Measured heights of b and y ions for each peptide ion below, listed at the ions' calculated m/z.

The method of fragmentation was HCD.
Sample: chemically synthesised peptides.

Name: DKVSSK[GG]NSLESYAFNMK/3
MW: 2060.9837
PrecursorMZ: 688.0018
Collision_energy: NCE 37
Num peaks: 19
147.113 78 y_1
244.129 91 b_2
278.153 55 y_2
343.198 67 b_3
392.196 81 y_3
430.230 30 b_4
517.262 15 b_5
539.265 100 y_4
595.282 9 y_10^2
610.302 92 y_5
759.400 22 b_6
773.365 51 y_6
860.397 90 y_7
873.442 16 b_7
960.474 18 b_8
989.440 77 y_8
1073.559 12 b_9
1102.524 23 y_9
1189.556 12 y_10

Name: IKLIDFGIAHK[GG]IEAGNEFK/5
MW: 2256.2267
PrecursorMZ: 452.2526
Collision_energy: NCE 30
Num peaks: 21
147.113 59 y_1
242.186 51 b_2
292.194 19 b_5^2
294.181 96 y_2
355.270 32 b_3
423.224 22 y_3
453.233 16 y_11^3
468.354 11 b_4
490.928 12 y_12^3
537.267 32 y_4
583.381 53 b_5
594.288 85 y_5
643.828 39 y_10^2
665.325 100 y_6
679.347 66 y_11^2
735.889 29 y_12^2
764.399 90 y_13^2
787.471 15 b_7
794.368 62 y_7
907.452 36 y_8
1149.590 13 y_9

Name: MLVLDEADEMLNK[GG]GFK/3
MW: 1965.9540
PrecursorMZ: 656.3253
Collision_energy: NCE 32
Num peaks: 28
147.113 15 y_1
245.132 100 b_2
294.181 8 y_2
344.200 27 b_3
351.203 31 y_3
410.737 3 y_6^2
457.284 2 b_4
476.258 4 y_7^2
572.311 4 b_5
593.341 29 y_4
598.292 4 y_9^2
633.811 6 y_10^2
698.332 8 y_11^2
701.354 3 b_6
707.383 66 y_5
755.846 20 y_12^2
812.388 21 y_13^2
820.468 63 y_6
861.922 16 y_14^2
887.418 3 b_8
951.508 50 y_7
1016.461 7 b_9
1080.551 31 y_8
1195.578 46 y_9
1266.615 31 y_10
1395.657 12 y_11
1510.684 16 y_12
1623.768 2 y_13

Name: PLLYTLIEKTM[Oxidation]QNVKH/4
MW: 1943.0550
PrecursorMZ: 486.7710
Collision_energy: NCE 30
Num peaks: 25
156.077 100 y_1
211.144 46 b_2
284.172 12 y_2
324.228 37 b_3
383.240 5 y_3
415.220 13 y_10^3
437.216 7 y_7^2
452.915 3 y_11^3
486.598 4 y_12^3
487.292 34 b_4
497.283 6 y_4
501.263 32 y_8^2
540.952 6 y_13^3
565.785 79 y_9^2
578.647 4 y_14^3
588.339 38 b_5
622.327 100 y_10^2
625.342 3 y_5
678.869 33 y_11^2
701.423 19 b_6
729.393 42 y_12^2
772.377 6 y_6
810.924 19 y_13^2
867.466 3 y_14^2
873.425 12 y_7

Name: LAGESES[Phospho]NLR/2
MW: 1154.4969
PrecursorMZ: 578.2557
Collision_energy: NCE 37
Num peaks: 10
175.119 100 y_1
185.128 81 b_2
242.150 34 b_3
288.203 21 y_2
402.246 27 y_3
569.244 9 y_4
698.287 7 y_5
785.319 30 y_6
971.383 36 y_8
1042.420 9 y_9

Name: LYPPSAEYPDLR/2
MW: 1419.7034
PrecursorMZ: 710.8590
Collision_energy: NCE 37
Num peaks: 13
175.119 9 y_1
277.155 5 b_2
288.203 100 y_2
403.230 1 y_3
500.283 11 y_4
524.259 18 y_9^2
572.785 32 y_10^2
663.346 18 y_5
792.389 10 y_6
863.426 16 y_7
950.458 30 y_8
1047.510 43 y_9
1144.563 15 y_10

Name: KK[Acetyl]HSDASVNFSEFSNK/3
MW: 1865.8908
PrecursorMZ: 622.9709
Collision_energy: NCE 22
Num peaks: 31
147.113 3 y_1
261.156 4 y_2
319.666 8 b_5^2
348.188 9 y_3
355.185 11 b_6^2
356.169 2 y_6^2
398.701 27 b_7^2
429.703 6 y_7^2
448.235 100 b_8^2
486.725 25 y_8^2
495.256 16 y_4
505.257 80 b_9^2
536.259 11 y_9^2
578.791 75 b_10^2
579.775 3 y_10^2
624.299 28 y_5
686.828 16 b_12^2
709.363 7 b_6
711.331 93 y_6
760.362 13 b_13^2
784.852 3 y_14^2
796.395 14 b_7
803.878 3 b_14^2
858.399 57 y_7
860.900 4 b_15^2
869.905 2 y_15^2
895.463 22 b_8
972.442 93 y_8
1009.506 9 b_9
1071.510 9 y_9
1158.543 3 y_10

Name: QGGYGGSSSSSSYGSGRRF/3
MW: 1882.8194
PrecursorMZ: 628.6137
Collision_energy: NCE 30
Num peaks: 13
186.087 5 b_2
243.109 4 b_3
406.172 1 b_4
508.749 2 y_9^2
552.265 4 y_10^2
595.781 10 y_11^2
639.297 19 y_12^2
682.813 18 y_13^2
711.324 40 y_14^2
739.835 100 y_15^2
821.366 9 y_16^2
849.877 18 y_17^2
878.388 15 y_18^2

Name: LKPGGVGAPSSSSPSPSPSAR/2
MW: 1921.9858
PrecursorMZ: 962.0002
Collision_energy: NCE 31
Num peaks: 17
175.119 1 y_1
242.186 2 b_2
430.241 2 y_4
552.350 2 b_6
614.326 3 y_6
622.299 2 y_13^2
680.409 4 b_8
798.410 6 y_8
841.411 100 y_19^2
885.442 3 y_9
905.458 7 y_20^2
972.474 2 y_10
1059.506 2 y_11
1243.591 27 y_13
1314.628 2 y_14
1371.650 9 y_15
1681.814 3 y_19

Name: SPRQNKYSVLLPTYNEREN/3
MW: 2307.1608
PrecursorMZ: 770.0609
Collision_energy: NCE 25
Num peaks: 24
341.193 2 b_3
356.198 1 b_6^2
437.730 3 b_7^2
481.246 3 b_8^2
511.731 37 y_8^2
530.780 14 b_9^2
568.273 8 y_9^2
583.295 3 b_5
587.322 42 b_10^2
643.864 86 b_11^2
661.290 2 y_5
692.391 2 b_12^2
711.390 5 b_6
742.915 1 b_13^2
824.353 3 y_6
874.453 3 b_7
925.401 5 y_7
1022.454 100 y_8
1060.553 2 b_9
1135.538 14 y_9
1173.637 3 b_10
1248.622 7 y_10
1286.722 9 b_11
1434.722 1 y_12